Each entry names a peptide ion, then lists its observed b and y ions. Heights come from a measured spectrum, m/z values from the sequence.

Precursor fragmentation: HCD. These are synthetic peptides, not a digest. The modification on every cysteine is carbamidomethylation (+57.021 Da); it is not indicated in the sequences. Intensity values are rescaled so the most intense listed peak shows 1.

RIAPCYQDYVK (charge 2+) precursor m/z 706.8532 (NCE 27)
147.113 : 0.71 <y1>
246.181 : 0.39 <y2>
270.192 : 0.06 <b2>
299.660 : 0.01 <b5²⁺>
341.230 : 0.53 <b3>
381.192 : 0.03 <b6²⁺>
409.245 : 0.47 <y3>
438.282 : 0.02 <b4>
445.221 : 0.05 <b7²⁺>
502.735 : 0.30 <b8²⁺>
524.271 : 0.12 <y4>
536.742 : 0.01 <y8²⁺>
572.261 : 0.01 <y9²⁺>
584.266 : 0.17 <b9²⁺>
598.313 : 0.19 <b5>
633.800 : 0.08 <b10²⁺>
652.330 : 0.04 <y5>
761.376 : 0.18 <b6>
815.393 : 0.04 <y6>
889.435 : 0.15 <b7>
1004.462 : 1.00 <b8>
1072.477 : 0.11 <y8>
1143.514 : 0.02 <y9>
1167.525 : 0.54 <b9>
1256.598 : 0.03 <y10>
1266.594 : 0.45 <b10>

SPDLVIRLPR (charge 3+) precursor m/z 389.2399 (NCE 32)
175.119 : 0.05 <y1>
185.092 : 0.07 <b2>
271.182 : 0.01 <y4²⁺>
272.172 : 0.04 <y2>
300.119 : 0.01 <b3>
327.724 : 0.04 <y5²⁺>
377.258 : 0.09 <y6²⁺>
385.256 : 0.04 <y3>
413.203 : 0.01 <b4>
433.800 : 0.53 <y7²⁺>
491.314 : 1.00 <y8²⁺>
496.300 : 0.02 <b9²⁺>
539.840 : 0.21 <y9²⁺>
541.357 : 0.01 <y4>
654.441 : 0.01 <y5>
753.509 : 0.01 <y6>
981.620 : 0.01 <y8>

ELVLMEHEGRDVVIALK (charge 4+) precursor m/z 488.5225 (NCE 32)
147.113 : 0.31 <y1>
243.134 : 0.07 <b2>
260.197 : 0.18 <y2>
331.234 : 0.07 <y3>
412.907 : 0.16 <y11³⁺>
444.318 : 0.05 <y4>
455.921 : 0.08 <y12³⁺>
485.806 : 0.08 <y9²⁺>
499.601 : 0.68 <y13³⁺>
537.296 : 1.00 <y14³⁺>
543.386 : 0.01 <y5>
550.327 : 0.14 <y10²⁺>
570.319 : 0.19 <y15³⁺>
618.857 : 0.36 <y11²⁺>
683.378 : 0.58 <y12²⁺>
748.898 : 0.67 <y13²⁺>
754.382 : 0.02 <b13²⁺>
805.440 : 0.15 <y14²⁺>

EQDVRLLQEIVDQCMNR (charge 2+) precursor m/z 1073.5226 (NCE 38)
175.119 : 0.43 <y1>
258.108 : 0.05 <b2>
373.135 : 0.03 <b3>
420.202 : 0.03 <y3>
556.291 : 0.04 <b9²⁺>
628.305 : 0.04 <b5>
708.292 : 0.77 <y5>
823.319 : 0.10 <y6>
837.924 : 0.03 <y13²⁺>
887.459 : 1.00 <y14²⁺>
922.387 : 0.11 <y7>
944.972 : 0.04 <y15²⁺>
982.532 : 0.05 <b8>
1009.001 : 0.05 <y16²⁺>
1035.471 : 0.17 <y8>
1111.574 : 0.11 <b9>
1164.514 : 0.06 <y9>
1224.658 : 0.04 <b10>
1292.572 : 0.11 <y10>
1405.656 : 0.10 <y11>
1438.754 : 0.28 <b12>

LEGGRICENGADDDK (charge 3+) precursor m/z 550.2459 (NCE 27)
147.113 : 0.02 <y1>
243.134 : 0.16 <b2>
262.140 : 0.06 <y2>
300.155 : 0.01 <b3>
377.167 : 0.02 <y3>
458.221 : 0.01 <b8²⁺>
492.194 : 0.02 <y4>
513.278 : 0.01 <b5>
515.243 : 0.01 <b9²⁺>
543.753 : 0.01 <b10²⁺>
563.231 : 0.01 <y5>
620.252 : 0.03 <y6>
675.291 : 0.02 <y12²⁺>
694.299 : 0.01 <b13²⁺>
703.802 : 1.00 <y13²⁺>
734.295 : 0.02 <y7>
768.323 : 0.42 <y14²⁺>
786.393 : 0.01 <b7>
863.338 : 0.01 <y8>
915.435 : 0.01 <b8>
1023.368 : 0.01 <y9>

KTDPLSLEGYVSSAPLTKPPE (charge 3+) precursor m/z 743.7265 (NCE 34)
148.060 : 0.45 <y1>
230.150 : 0.24 <b2>
245.113 : 0.40 <y2>
342.166 : 1.00 <y3>
391.226 : 0.35 <y7²⁺>
470.261 : 0.15 <y4>
471.251 : 0.07 <b9²⁺>
552.782 : 0.08 <b10²⁺>
555.314 : 0.10 <b5>
571.309 : 0.18 <y5>
684.393 : 0.05 <y6>
755.430 : 0.08 <b7>
781.445 : 0.41 <y7>
852.483 : 0.06 <y8>
884.472 : 0.07 <b8>
941.494 : 0.20 <b9>
1104.557 : 0.22 <b10>
1203.626 : 0.08 <b11>

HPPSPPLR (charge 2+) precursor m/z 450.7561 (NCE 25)
175.119 : 0.02 <y1>
235.119 : 0.19 <b2>
241.658 : 0.01 <y4²⁺>
285.174 : 0.01 <y5²⁺>
307.158 : 0.01 <b6²⁺>
332.172 : 0.01 <b3>
333.700 : 0.06 <y6²⁺>
382.227 : 1.00 <y7²⁺>
385.256 : 0.01 <y3>
419.204 : 0.01 <b4>
482.309 : 0.02 <y4>
516.257 : 0.01 <b5>
569.341 : 0.03 <y5>
666.393 : 0.23 <y6>
726.393 : 0.01 <b7>
763.446 : 0.12 <y7>

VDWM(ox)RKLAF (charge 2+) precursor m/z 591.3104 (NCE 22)
166.086 : 0.08 <y1>
215.103 : 0.04 <b2>
237.123 : 0.07 <y2>
350.207 : 0.04 <y3>
401.182 : 0.02 <b3>
416.710 : 0.02 <b6²⁺>
473.252 : 0.43 <b7²⁺>
484.263 : 1.00 <y7²⁺>
508.771 : 0.72 <b8²⁺>
541.776 : 0.17 <y8²⁺>
634.404 : 0.03 <y5>
704.318 : 0.02 <b5>
781.439 : 0.04 <y6>
832.413 : 0.09 <b6>
945.497 : 0.05 <b7>
967.518 : 0.03 <y7>
1082.545 : 0.01 <y8>

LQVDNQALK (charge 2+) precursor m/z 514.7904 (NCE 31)
147.113 : 0.14 <y1>
230.150 : 0.01 <y4²⁺>
242.150 : 0.60 <b2>
260.197 : 0.06 <y2>
331.234 : 0.05 <y3>
341.218 : 0.04 <b3>
456.245 : 0.01 <b4>
458.248 : 0.05 <y8²⁺>
459.293 : 0.02 <y4>
573.336 : 0.11 <y5>
688.362 : 0.30 <y6>
769.384 : 0.03 <b7>
787.431 : 1.00 <y7>
915.489 : 0.08 <y8>

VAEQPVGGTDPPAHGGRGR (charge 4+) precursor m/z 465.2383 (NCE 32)
130.085 : 0.02 <y3³⁺>
171.113 : 0.05 <b2>
175.119 : 0.01 <y1>
300.155 : 0.02 <b3>
302.167 : 0.09 <y9³⁺>
320.175 : 0.01 <y6²⁺>
355.694 : 0.02 <y7²⁺>
404.220 : 0.15 <y8²⁺>
428.214 : 0.10 <b4>
452.747 : 1.00 <y9²⁺>
477.580 : 0.02 <y15³⁺>
502.284 : 0.01 <y5>
510.260 : 0.02 <y10²⁺>
525.267 : 0.05 <b5>
589.295 : 0.02 <y12²⁺>
617.805 : 0.16 <y13²⁺>
667.340 : 0.02 <y14²⁺>
710.380 : 0.01 <y7>
715.866 : 0.02 <y15²⁺>
904.486 : 0.01 <y9>

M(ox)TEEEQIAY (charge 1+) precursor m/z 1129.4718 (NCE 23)
182.081 : 0.01 <y1>
249.090 : 0.04 <b2>
253.118 : 0.01 <y2>
378.133 : 0.04 <b3>
494.261 : 0.06 <y4>
507.176 : 0.12 <b4>
623.304 : 0.02 <y5>
636.218 : 0.21 <b5>
752.346 : 0.02 <y6>
764.277 : 0.58 <b6>
877.361 : 1.00 <b7>
881.389 : 0.01 <y7>
948.398 : 0.56 <b8>